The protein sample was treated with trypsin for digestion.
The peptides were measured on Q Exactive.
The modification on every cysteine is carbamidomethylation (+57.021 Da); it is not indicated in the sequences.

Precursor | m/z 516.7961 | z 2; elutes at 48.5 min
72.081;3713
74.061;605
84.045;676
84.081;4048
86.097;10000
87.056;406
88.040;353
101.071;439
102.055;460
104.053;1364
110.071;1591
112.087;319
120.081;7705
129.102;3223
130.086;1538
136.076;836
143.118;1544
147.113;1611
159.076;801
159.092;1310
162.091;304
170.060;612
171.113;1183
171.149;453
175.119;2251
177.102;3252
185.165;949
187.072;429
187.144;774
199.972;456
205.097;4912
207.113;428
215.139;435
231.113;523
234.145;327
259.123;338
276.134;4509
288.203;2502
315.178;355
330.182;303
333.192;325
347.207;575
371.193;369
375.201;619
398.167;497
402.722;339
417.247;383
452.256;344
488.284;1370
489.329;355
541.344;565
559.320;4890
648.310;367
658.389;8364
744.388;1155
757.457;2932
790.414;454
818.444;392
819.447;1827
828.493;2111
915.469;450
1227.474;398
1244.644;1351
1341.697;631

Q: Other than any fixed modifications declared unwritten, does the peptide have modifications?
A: No, nothing to report.

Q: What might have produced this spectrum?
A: GFAVVAAEIR 99%

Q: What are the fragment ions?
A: L/I immonium (86.097); y6+ (658.389); F immonium (120.081); b2+ (205.097); y5+ (559.320); b3+ (276.134); V immonium (72.081); a2+ (177.102); y7+ (757.457); y2+ (288.203); y1+ (175.119); y8+ (828.493); int(AV-CO) (143.118); y4+ (488.284); int(AV) (171.113); E-H2O immonium (84.045); b4+ (375.201); a4+ (347.207); E immonium (102.055); y3+ (417.247); int(VAAE) (371.193); R-NH3 immonium (112.087)

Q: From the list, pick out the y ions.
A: y1, y2, y3, y4, y5, y6, y7 and y8.

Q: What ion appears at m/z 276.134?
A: m/z: 276.134 | Ion: b3+ | Description: the first 3 residues (GFA), charge 1+

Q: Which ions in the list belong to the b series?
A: b2, b3 and b4.

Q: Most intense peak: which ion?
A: The peak at m/z 86.097 is assigned to L/I immonium, which represents the immonium ion of leucine or isoleucine.